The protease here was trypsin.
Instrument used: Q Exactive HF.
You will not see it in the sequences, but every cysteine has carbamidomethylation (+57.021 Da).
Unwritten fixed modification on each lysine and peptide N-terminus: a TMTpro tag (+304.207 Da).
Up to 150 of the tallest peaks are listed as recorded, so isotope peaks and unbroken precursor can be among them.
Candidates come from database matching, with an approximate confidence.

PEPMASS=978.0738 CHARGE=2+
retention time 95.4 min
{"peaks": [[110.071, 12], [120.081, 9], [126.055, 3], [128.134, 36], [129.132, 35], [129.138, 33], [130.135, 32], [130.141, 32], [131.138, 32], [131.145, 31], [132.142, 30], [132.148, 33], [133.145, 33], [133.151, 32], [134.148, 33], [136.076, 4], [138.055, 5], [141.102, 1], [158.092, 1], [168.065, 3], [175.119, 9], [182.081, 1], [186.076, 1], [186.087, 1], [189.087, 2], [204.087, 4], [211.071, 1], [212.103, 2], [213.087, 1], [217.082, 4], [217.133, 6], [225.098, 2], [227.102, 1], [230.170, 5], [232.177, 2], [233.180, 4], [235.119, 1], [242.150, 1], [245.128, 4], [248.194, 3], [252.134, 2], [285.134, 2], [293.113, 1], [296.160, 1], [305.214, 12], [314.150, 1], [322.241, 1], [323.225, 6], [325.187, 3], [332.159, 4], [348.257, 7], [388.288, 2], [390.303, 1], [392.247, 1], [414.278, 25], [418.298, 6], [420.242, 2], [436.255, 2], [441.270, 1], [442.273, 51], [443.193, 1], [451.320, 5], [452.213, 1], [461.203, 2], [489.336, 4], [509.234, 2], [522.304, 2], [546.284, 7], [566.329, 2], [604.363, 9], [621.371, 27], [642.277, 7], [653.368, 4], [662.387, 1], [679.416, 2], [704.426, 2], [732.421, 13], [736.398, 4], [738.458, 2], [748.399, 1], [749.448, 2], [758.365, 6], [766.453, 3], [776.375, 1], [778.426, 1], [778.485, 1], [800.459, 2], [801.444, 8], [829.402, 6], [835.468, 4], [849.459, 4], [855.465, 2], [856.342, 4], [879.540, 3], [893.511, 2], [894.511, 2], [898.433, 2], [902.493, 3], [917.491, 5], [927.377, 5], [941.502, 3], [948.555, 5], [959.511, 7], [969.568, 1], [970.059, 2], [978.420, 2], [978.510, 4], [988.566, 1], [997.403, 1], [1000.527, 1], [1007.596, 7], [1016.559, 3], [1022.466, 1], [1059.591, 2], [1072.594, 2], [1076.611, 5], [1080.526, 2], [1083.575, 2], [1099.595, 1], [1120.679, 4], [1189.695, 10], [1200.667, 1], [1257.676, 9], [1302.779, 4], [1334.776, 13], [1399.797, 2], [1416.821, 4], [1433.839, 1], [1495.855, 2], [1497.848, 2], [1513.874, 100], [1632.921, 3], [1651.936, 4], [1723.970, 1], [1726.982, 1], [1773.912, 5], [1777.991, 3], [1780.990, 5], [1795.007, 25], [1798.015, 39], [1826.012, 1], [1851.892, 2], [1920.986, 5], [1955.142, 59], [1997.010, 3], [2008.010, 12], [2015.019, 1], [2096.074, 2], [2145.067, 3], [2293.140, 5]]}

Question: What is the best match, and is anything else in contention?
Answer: HPNILQLVDVFVTR, probability 0.99

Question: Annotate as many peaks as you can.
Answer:
H immonium: 110.07
F immonium: 120.08
tag reporter: 128.13
tag reporter: 129.13
tag reporter: 129.14
tag reporter: 130.14
tag reporter: 130.14
tag reporter: 131.14
tag reporter: 131.15
tag reporter: 132.14
tag reporter: 132.15
tag reporter: 133.15
tag reporter: 133.15
tag reporter: 134.15
y1-NH3: 158.09
y1: 175.12
internal PN: 212.10
internal LQ: 242.15
cleaved tag: 305.21
internal PNI: 325.19
a1: 414.28
b1: 442.27
y4: 522.30
internal PNILQ: 566.33
y5: 621.37
b3: 653.37
internal PNILQL: 679.42
y6: 736.40
a4: 738.46
b4: 766.45
y7: 835.47
b5: 879.54
y8: 948.56
parent-NH3²⁺: 969.57
b6: 1007.60
y9-NH3: 1059.59
y9: 1076.61
b7: 1120.68
y10: 1189.70
y11: 1302.78
b9: 1334.78
y12-NH3: 1399.80
y12: 1416.82
b10: 1433.84
y13-H2O: 1495.86
y13: 1513.87
parent: 1955.14